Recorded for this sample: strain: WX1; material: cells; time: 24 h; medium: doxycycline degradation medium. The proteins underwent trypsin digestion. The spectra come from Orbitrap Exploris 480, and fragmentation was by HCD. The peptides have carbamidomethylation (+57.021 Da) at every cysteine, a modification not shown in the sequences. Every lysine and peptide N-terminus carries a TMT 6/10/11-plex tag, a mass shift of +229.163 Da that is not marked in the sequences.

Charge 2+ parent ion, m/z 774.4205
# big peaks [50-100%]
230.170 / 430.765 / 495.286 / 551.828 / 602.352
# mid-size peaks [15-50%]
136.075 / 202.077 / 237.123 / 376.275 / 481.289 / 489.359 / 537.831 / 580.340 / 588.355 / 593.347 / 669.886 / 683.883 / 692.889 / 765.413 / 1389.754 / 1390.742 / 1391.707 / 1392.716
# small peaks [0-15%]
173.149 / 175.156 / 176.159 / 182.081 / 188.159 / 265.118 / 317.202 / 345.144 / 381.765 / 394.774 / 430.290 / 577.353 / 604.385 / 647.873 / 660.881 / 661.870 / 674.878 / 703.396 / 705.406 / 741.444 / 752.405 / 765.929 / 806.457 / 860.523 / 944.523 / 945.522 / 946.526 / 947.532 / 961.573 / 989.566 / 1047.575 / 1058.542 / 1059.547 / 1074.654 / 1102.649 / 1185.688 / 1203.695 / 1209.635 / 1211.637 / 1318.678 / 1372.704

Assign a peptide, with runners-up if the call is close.
GTKDELTYY
Probability correct: 95%
Also possible: -

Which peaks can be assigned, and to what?
182.081 (y1), 345.144 (y2), 860.523 (b4), 430.765 (b4²⁺), 989.566 (b5), 495.286 (b5²⁺), 1102.649 (b6), 551.828 (b6²⁺), 1203.695 (b7), 602.352 (b7²⁺), 683.883 (b8²⁺), 1185.688 (b7-H2O), 593.347 (b7-H2O²⁺), 674.878 (b8-H2O²⁺), 961.573 (a5), 1074.654 (a6), 765.413 (parent-H2O²⁺), 237.123 (internal TY-CO), 265.118 (internal TY), 136.075 (immonium Y), 230.170 (cleaved tag)